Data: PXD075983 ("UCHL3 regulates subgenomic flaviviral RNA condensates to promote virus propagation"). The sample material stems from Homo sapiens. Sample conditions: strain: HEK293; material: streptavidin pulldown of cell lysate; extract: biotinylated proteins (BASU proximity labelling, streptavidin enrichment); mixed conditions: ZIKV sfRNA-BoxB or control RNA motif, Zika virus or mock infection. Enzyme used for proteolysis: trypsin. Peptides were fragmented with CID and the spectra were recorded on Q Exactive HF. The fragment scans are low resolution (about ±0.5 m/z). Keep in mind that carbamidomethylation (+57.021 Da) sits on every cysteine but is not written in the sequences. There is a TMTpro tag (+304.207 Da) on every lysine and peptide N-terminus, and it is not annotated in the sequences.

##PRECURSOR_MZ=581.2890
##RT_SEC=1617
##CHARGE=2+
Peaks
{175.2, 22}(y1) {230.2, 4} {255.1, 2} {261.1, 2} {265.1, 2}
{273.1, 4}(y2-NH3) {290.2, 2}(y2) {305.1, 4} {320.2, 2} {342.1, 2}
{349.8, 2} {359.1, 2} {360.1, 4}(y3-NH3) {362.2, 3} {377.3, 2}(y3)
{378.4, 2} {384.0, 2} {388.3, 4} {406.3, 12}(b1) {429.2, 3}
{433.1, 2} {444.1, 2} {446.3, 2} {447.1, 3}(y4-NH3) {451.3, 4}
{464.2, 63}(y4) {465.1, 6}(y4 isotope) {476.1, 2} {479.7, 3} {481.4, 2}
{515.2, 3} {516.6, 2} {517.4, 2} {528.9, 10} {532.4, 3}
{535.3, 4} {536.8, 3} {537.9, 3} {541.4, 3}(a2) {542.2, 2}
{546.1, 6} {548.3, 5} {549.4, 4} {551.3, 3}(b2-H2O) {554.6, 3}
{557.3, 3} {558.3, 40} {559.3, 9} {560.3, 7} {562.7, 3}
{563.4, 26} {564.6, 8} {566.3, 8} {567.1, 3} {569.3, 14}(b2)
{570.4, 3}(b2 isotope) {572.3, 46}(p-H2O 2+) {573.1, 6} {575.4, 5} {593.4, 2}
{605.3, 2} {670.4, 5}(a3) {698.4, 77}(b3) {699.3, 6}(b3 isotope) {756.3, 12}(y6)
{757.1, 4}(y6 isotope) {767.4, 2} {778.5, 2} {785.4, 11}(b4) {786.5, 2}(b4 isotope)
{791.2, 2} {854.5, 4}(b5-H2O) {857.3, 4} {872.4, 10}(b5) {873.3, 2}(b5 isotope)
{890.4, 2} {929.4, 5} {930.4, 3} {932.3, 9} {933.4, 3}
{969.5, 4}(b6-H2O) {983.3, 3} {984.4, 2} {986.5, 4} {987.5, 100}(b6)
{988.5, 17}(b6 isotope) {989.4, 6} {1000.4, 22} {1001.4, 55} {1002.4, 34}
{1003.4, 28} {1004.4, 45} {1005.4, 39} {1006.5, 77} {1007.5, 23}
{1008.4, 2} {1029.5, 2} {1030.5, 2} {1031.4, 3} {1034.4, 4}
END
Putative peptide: TYESSDR, 0.99
Elemental formula: C42[13C]7H77N11[15N]2O19 | Precursor mass error: +0.0 ppm | Matched intensity: 42% | Backbone bonds with an ion: 6 of 6 | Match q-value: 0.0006 | Protein: Protein-glutamine gamma-glutamyltransferase K (TGM1, P22735) | Location: 156-162 | Protein's organism: Homo sapiens | Precursor neutral mass: 1160.563 Da